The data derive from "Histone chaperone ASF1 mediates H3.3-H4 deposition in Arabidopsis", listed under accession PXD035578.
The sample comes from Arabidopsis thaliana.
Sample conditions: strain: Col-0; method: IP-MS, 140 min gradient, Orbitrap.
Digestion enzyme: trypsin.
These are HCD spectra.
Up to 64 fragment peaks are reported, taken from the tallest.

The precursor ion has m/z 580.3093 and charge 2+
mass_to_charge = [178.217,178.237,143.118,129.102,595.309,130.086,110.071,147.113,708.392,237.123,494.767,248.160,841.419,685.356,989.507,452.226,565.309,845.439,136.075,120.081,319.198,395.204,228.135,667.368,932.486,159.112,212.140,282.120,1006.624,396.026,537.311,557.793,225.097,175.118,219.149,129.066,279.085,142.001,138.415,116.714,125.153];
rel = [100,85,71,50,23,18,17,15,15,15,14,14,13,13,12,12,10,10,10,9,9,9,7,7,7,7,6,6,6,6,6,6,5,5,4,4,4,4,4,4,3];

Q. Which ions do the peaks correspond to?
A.
147.11  y1
248.16  y2
319.20  y3
595.31  y5
708.39  y6
932.49  y8
989.51  y9
228.14  b2
452.23  b4
565.31  b5
841.42  b7
129.10  y1-H2O
130.09  y1-NH3
143.12  a1
537.31  a5
225.10  int. SH
282.12  int. GSH
395.20  int. GSHI
110.07  Imm-H
120.08  Imm-F

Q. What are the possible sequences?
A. [+57.0215]-LGSHIFEATK, high

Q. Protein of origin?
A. Nucleolar protein 56 (AT9943_LOCUS4049, A0A7G2E185), residues 1191 to 1200 (not unique: other genes encoding it, 1).

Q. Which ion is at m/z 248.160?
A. m/z: 248.160 | Ion: y2 | Description: the last 2 residues (TK), charge 1+

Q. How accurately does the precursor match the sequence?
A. m/z calculated: 580.3089. Resulting error: +0.6 ppm.